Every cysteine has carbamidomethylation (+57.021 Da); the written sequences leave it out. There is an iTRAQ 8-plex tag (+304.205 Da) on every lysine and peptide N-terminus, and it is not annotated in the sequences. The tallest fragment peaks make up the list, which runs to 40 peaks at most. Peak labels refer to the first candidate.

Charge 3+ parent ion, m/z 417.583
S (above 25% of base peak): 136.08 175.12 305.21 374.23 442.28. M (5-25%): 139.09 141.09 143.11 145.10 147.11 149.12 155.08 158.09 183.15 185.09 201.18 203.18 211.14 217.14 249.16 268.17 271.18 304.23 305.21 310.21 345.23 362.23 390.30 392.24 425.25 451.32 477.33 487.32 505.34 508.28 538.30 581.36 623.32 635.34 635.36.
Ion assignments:
| m/z | ion |
|---|---|
| 175.12 | y1 |
| 345.23 | y3 |
| 442.28 | y4 |
| 581.36 | b2 |
| 158.09 | y1-NH3 |
| 271.18 | y2-NH3 |
| 425.25 | y4-NH3 |
| 390.30 | a1 |
| 155.08 | int PG |
| 268.17 | int PGL |
| 136.08 | Imm-Y |
| 305.21 | tag ion |
Potential peptides:
1. LYLDPGLR, probability 0.95
Modifications: only the fixed ones; Molecular formula: C51[13C]7H95N14[15N]O15; Monoisotopic mass: 1249.7337 Da; Matched intensity: 51%; Bond coverage: 4 of 7; Taxon: Felis catus; Measured neutral mass: 1249.727 Da; Order not fixed by the main ion series: L1-Y2, L3-D4, G6-L7

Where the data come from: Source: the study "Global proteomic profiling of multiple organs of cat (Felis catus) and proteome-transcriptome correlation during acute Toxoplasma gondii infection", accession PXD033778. Sampled organism(s): Felis catus. Recorded for this sample: time: 7 days post-infection. The protease used was trypsin. For these measurements the instrument was TripleTOF 5600.